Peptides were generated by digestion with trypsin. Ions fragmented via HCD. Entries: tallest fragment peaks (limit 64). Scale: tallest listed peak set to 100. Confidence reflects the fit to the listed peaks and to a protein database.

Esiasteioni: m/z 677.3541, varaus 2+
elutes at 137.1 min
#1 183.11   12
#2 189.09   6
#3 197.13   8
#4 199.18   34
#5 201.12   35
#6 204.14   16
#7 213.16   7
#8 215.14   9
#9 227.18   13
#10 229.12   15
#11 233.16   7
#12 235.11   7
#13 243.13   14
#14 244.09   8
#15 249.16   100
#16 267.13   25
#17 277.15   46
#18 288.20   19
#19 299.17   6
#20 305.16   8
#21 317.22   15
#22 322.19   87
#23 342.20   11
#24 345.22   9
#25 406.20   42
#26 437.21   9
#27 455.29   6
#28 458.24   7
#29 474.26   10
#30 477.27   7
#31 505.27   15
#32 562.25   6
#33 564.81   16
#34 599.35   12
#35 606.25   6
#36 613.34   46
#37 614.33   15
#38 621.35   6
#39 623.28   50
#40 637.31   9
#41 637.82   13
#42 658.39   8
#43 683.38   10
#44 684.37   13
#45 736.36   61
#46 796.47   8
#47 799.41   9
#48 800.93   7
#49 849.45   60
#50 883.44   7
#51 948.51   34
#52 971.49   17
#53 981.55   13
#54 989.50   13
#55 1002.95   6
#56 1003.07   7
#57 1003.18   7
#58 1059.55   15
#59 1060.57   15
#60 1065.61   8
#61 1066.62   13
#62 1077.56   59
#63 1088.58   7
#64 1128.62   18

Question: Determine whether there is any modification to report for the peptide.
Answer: No, nothing to report.

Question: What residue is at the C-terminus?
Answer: R, arginine.

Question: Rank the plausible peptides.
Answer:
1. YIEVIIGEDFR - 99%

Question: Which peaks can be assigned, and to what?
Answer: 322.19 = y2 +FR; 437.21 = y3 +D; 623.28 = y5 +GE; 736.36 = y6 +I; 849.45 = y7 +I; 948.51 = y8 +V; 1077.56 = y9 +E; 277.15 = b2 +YI; 406.20 = b3 +E; 505.27 = b4 +V; 305.16 = y2-17; 606.25 = y5-17; 1059.55 = y9-18; 249.16 = a2; 477.27 = a4; 199.18 = internal-II-28; 201.12 = internal-EV-28; 213.16 = internal-VI; 215.14 = internal-IE-28; 227.18 = internal-II; 229.12 = internal-EV; 243.13 = internal-IE; 342.20 = internal-IEV; 455.29 = internal-IEVI